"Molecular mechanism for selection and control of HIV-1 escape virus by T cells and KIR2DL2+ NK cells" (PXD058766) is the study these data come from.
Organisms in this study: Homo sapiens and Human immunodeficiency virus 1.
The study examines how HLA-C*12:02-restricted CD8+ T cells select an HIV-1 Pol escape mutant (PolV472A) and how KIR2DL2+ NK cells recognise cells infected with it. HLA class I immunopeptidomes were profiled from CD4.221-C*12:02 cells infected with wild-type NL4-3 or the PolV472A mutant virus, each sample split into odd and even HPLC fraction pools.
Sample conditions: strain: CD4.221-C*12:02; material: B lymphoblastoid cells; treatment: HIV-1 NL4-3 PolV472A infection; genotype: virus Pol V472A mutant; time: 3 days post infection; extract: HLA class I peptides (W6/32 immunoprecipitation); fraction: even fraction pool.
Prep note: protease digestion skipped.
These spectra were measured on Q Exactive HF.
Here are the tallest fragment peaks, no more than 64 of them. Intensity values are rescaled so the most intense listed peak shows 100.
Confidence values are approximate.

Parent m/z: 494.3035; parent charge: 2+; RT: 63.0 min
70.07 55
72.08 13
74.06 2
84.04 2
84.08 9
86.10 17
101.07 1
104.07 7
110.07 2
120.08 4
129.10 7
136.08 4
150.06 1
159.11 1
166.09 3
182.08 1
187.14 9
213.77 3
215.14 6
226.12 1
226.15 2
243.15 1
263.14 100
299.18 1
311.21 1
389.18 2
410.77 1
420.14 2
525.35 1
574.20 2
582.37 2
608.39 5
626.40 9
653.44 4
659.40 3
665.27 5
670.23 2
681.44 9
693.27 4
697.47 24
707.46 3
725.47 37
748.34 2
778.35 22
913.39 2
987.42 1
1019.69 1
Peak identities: y1 +F = 166.09; y2 +P = 263.14; b3 +AAR = 299.18; b5 +LL = 525.35; b6 +T = 626.40; b7 +V = 725.47; b6-H2O = 608.39; b7-H2O = 707.46; a7 = 697.47; int(LT-CO) = 187.14; int(LT) = 215.14; Imm-P = 70.07; Imm-V = 72.08; Imm-T = 74.06; Imm-L/I = 86.10; Imm-F = 120.08
Plausible peptides:
* AARLLTVPF (confident)
Mods: none
Chemical formula: C47H78N12O11
Theoretical neutral mass: 986.5913 Da
Intensity explained: 73%
Bonds covered: 5 of 8
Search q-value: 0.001
From protein: 6-phosphogluconolactonase (PGLS, O95336)
Protein positions: 244-252
Precursor neutral mass: 986.592 Da
Order taken from the database: A1-R3